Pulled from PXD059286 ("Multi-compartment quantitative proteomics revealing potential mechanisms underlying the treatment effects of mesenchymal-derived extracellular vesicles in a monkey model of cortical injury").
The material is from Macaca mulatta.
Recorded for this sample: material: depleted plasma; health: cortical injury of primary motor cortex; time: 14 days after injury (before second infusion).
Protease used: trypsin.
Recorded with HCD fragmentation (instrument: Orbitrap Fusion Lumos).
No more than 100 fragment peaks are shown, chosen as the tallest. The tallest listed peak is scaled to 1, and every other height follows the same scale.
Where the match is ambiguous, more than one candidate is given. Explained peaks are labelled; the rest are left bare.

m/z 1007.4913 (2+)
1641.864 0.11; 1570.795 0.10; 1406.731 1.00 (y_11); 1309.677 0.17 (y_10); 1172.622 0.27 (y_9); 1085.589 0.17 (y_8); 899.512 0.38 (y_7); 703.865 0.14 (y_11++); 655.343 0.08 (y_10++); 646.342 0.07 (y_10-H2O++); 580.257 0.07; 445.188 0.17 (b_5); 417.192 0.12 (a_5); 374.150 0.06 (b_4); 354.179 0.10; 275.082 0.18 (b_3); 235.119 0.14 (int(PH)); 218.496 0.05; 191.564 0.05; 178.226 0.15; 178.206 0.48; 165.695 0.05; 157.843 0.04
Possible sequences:
1. GGC(cam)VAYPHSWPWQISLR	99%
Formula: C93H132N26O23S
Calculated mass: 2012.9679 Da
Precursor mass error: +0.1 ppm
Matched intensity: 71%
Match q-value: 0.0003